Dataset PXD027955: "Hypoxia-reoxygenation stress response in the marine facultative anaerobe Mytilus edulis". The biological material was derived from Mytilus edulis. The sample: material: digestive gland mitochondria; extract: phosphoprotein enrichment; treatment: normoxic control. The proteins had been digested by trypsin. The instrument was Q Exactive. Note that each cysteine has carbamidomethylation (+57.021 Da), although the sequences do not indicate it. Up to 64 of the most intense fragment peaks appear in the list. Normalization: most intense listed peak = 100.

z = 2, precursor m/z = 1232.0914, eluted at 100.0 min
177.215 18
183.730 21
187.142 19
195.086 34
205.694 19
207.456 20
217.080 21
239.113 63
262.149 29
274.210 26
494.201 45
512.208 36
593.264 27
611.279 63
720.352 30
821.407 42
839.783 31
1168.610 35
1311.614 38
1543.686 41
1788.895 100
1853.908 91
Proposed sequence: THGTDVPLVLM[Oxidation]NSFNTDEDTLK, 90%
Molecular formula: C105H167N27O39S; Theoretical neutral mass: 2462.1635 Da; Precursor mass error: +1.9 ppm; Matched intensity: 59%; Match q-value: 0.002; Protein: UTP--glucose-1-phosphate uridylyltransferase (MEDL_63916, A0A8S3VF90); Position in protein: 98-119; Precursor neutral mass: 2462.168 Da; Order not fixed by the main ion series: T1-H2, G3-D5, P7-L8, L10-T16, D17-K22
Annotated peaks: {"1788.895": "y16-CH4SO", "239.113": "b2", "611.279": "b6", "494.201": "b5-H2O", "821.407": "b8", "1543.686": "y13", "512.208": "b5", "195.086": "internal-HG", "720.352": "y6", "593.264": "b6-H2O", "217.080": "internal-TD"}